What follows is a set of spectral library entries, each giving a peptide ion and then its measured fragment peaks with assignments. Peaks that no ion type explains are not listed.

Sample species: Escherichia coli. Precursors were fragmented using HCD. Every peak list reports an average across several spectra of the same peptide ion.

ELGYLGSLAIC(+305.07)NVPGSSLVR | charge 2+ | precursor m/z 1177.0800
peak 175.12 I=99 = y1
peak 197.13 I=29 = internal VP
peak 215.14 I=62 = a2
peak 225.12 I=46 = b2-H2O
peak 243.13 I=51 = b2
peak 254.15 I=31 = internal VPG
peak 274.19 I=25 = y2
peak 300.16 I=86 = b3
peak 329.18 I=33 = internal GSLA
peak 435.22 I=85 = a4
peak 445.21 I=106 = b4-H2O
peak 463.22 I=79 = b4
peak 474.31 I=30 = y4
peak 548.31 I=36 = a5
peak 558.29 I=69 = b5-H2O
peak 576.30 I=31 = b5
peak 615.31 I=60 = b6-H2O
peak 618.36 I=46 = y6
peak 698.38 I=32 = y7-NH3
peak 702.35 I=64 = b7-H2O
peak 715.41 I=999 = y7
peak 720.36 I=36 = b7
peak 814.48 I=97 = y8
peak 833.44 I=28 = b8
peak 886.47 I=77 = b9-H2O
peak 904.48 I=53 = b9
peak 928.52 I=125 = y9
peak 1168.07 I=46 = p-H2O^2
peak 1336.60 I=300 = y10
peak 1449.69 I=233 = y11
peak 1520.72 I=335 = y12
peak 1633.81 I=110 = y13
peak 1720.84 I=84 = y14
peak 1759.84 I=30 = y15-H2O
peak 1777.86 I=295 = y15
peak 1890.95 I=88 = y16
Estimated probability: 99%